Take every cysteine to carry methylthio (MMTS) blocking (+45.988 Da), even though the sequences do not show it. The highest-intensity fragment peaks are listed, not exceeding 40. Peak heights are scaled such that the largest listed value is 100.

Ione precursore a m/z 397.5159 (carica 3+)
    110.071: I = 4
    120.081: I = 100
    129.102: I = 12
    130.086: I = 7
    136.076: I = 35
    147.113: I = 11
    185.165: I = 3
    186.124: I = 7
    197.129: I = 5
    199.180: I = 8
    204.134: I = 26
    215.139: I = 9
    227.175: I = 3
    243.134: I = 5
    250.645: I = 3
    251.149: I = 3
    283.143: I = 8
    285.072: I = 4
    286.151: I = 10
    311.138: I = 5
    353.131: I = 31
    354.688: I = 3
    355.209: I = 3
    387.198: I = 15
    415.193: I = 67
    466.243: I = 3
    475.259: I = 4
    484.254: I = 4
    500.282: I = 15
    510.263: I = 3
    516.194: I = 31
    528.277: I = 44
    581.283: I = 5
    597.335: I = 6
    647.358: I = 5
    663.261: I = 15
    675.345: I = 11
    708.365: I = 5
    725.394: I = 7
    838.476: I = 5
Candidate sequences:
1. REEIFYCGK - 99%
Modified residues: only the fixed ones | Formula: C52H79N13O15S2 | Precursor mass error: -0.1 ppm | Share of listed intensity explained: 85% | Backbone bonds with an ion: 7 of 8 | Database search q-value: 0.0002 | From protein: Aldo-keto reductase family 1 member D1 (Akr1d1, P31210) | Observed mass: 1189.526 Da | Stretches of unproven order: R1-E2
Marked peaks: 120.081 = F immonium; 129.102 = y(1)-H2O; 130.086 = y(1)-NH3; 136.076 = Y immonium; 147.113 = y(1); 186.124 = y(2)-H2O; 204.134 = y(2); 215.139 = internal-EI-CO; 243.134 = internal-EI; 283.143 = internal-FY-CO; 286.151 = b(2); 311.138 = internal-FY; 353.131 = y(3); 387.198 = a(3); 415.193 = b(3); 500.282 = a(4); 510.263 = b(4)-H2O; 516.194 = y(4); 528.277 = b(4); 663.261 = y(5); 675.345 = b(5)

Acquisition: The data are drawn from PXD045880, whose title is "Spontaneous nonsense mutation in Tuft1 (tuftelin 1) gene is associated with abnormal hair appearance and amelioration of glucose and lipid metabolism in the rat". The sample is from Rattus norvegicus. Recorded for this sample: strain: BXH6 recombinant inbred; material: liver; genotype: Tuft1 nonsense mutant. Enzyme: trypsin. Recorded with HCD fragmentation (instrument: Orbitrap Exploris 480).